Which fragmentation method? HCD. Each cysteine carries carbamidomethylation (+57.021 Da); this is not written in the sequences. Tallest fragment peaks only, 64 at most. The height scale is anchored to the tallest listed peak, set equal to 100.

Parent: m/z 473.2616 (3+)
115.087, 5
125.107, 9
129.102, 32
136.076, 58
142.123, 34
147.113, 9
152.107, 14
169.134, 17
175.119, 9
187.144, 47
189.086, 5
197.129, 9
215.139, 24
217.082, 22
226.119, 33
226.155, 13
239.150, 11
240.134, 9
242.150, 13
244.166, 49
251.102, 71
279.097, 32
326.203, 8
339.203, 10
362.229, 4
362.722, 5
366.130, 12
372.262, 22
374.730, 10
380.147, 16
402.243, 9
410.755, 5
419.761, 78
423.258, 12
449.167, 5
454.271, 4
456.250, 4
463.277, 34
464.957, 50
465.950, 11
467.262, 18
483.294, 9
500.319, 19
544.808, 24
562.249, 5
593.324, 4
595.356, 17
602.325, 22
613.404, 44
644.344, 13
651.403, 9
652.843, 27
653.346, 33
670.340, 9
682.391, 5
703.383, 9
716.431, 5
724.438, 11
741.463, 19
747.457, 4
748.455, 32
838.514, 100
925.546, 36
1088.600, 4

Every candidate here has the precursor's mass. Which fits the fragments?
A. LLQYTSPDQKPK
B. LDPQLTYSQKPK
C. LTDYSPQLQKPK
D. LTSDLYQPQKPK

Result: C, LTDYSPQLQKPK.

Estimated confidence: high
Explained peaks:
147.113: y1
244.166: y2
372.262: y3
500.319: y4
613.404: y5
741.463: y6
838.514: y7
419.761: y7²⁺
925.546: y8
463.277: y8²⁺
1088.600: y9
544.808: y9²⁺
602.325: y10²⁺
652.843: y11²⁺
215.139: b2
129.102: y1-H2O
226.155: y2-H2O
483.294: y4-NH3
242.150: y4-NH3²⁺
724.438: y6-NH3
362.722: y6-NH3²⁺
454.271: y8-H2O²⁺
197.129: b2-H2O
562.249: b5-H2O
187.144: a2
467.262: precursor-H2O³⁺
189.086: internal-TD-CO
217.082: internal-TD
226.119: internal-PQ
251.102: internal-YS
279.097: internal-DY
339.203: internal-PQL
366.130: internal-DYS
380.147: internal-TDY
595.356: internal-PQLQK
136.076: immonium Y
653.346: y11²⁺ M+1